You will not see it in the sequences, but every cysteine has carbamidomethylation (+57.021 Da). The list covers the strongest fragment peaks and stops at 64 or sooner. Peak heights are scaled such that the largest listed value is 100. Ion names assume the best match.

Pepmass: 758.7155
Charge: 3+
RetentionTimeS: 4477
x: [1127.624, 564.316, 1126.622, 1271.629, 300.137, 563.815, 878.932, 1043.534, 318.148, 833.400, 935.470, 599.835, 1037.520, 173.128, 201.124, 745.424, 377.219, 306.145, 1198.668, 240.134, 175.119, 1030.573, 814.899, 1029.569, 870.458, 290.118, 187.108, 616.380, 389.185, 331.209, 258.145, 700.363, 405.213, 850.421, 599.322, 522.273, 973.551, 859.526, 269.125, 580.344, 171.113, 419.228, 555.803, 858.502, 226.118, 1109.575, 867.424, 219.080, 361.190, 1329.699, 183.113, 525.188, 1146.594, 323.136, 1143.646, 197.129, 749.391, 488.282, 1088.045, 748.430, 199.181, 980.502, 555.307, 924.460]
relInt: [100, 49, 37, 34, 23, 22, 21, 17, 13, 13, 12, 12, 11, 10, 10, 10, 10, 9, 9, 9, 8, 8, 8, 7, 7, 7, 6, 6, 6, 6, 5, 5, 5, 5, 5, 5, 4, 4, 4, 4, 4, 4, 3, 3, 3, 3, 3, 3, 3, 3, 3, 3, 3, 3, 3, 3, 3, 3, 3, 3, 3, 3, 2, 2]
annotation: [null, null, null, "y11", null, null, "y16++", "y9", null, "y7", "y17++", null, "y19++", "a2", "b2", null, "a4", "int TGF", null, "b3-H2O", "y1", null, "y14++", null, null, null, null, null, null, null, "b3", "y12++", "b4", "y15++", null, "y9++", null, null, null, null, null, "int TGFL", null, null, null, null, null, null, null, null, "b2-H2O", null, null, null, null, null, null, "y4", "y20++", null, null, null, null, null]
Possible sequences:
* VTGFLGADNKPMPISEEEALR [very strong, 99%]
Intensity explained: 34%
Cleavages seen: 13 of 20
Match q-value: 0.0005
Precursor neutral mass: 2273.125 Da
Residues whose order the peaks leave open: D8-N9, P11-M12, P13-I14, S15-E17, E18-L20

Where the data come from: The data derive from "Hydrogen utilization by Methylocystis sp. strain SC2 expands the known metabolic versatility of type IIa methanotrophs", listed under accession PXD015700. The sample derives from Methylocystis hydrogenophila. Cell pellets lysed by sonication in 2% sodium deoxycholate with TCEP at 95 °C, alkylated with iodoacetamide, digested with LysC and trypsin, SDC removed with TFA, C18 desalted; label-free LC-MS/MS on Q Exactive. Sample conditions: strain: SC2; material: cells. Enzyme: trypsin. Which instrument? Q Exactive.